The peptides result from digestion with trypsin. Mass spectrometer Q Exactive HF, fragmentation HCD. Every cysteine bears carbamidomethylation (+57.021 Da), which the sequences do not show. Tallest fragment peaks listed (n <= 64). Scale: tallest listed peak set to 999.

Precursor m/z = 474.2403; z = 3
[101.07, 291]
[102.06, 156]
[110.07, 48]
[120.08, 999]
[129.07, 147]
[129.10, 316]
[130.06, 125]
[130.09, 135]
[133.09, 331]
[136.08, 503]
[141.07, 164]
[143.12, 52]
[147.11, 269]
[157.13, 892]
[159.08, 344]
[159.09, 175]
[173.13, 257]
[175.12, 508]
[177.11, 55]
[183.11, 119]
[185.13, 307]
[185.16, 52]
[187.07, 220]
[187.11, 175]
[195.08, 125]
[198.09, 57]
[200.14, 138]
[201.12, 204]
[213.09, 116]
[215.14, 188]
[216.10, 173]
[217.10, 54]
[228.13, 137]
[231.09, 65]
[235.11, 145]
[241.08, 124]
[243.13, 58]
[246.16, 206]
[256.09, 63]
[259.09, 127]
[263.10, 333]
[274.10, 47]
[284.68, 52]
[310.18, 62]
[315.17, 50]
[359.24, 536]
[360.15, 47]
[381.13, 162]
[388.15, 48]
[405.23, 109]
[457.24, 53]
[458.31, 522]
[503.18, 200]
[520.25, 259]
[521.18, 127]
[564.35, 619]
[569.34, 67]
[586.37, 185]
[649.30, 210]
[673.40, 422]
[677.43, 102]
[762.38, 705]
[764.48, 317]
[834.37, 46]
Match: EEFDVQSQVLAR
Confidence in the match: 99%
Lower-ranked matches: none
Modified residues: none
Chemical formula: C61H97N17O22
Theoretical neutral mass: 1419.6994 Da
Bond coverage: 8 of 11
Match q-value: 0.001
Fragment annotation:
[101.07, 291] <Imm-Q>
[102.06, 156] <a1>
[110.07, 48] <?>
[120.08, 999] <Imm-F>
[129.07, 147] <?>
[129.10, 316] <?>
[130.06, 125] <?>
[130.09, 135] <?>
[133.09, 331] <?>
[136.08, 503] <?>
[141.07, 164] <?>
[143.12, 52] <?>
[147.11, 269] <?>
[157.13, 892] <?>
[159.08, 344] <?>
[159.09, 175] <?>
[173.13, 257] <?>
[175.12, 508] <y1>
[177.11, 55] <?>
[183.11, 119] <?>
[185.13, 307] <?>
[185.16, 52] <?>
[187.07, 220] <?>
[187.11, 175] <?>
[195.08, 125] <?>
[198.09, 57] <?>
[200.14, 138] <?>
[201.12, 204] <?>
[213.09, 116] <?>
[215.14, 188] <?>
[216.10, 173] <?>
[217.10, 54] <?>
[228.13, 137] <?>
[231.09, 65] <a2>
[235.11, 145] <?>
[241.08, 124] <b2-H2O>
[243.13, 58] <?>
[246.16, 206] <y2>
[256.09, 63] <?>
[259.09, 127] <b2>
[263.10, 333] <?>
[274.10, 47] <?>
[284.68, 52] <?>
[310.18, 62] <?>
[315.17, 50] <internal VQS>
[359.24, 536] <y3>
[360.15, 47] <?>
[381.13, 162] <?>
[388.15, 48] <b3-H2O>
[405.23, 109] <?>
[457.24, 53] <?>
[458.31, 522] <y4>
[503.18, 200] <b4-H2O>
[520.25, 259] <?>
[521.18, 127] <b4>
[564.35, 619] <?>
[569.34, 67] <y5-NH3>
[586.37, 185] <y5>
[649.30, 210] <?>
[673.40, 422] <y6>
[677.43, 102] <?>
[762.38, 705] <?>
[764.48, 317] <?>
[834.37, 46] <?>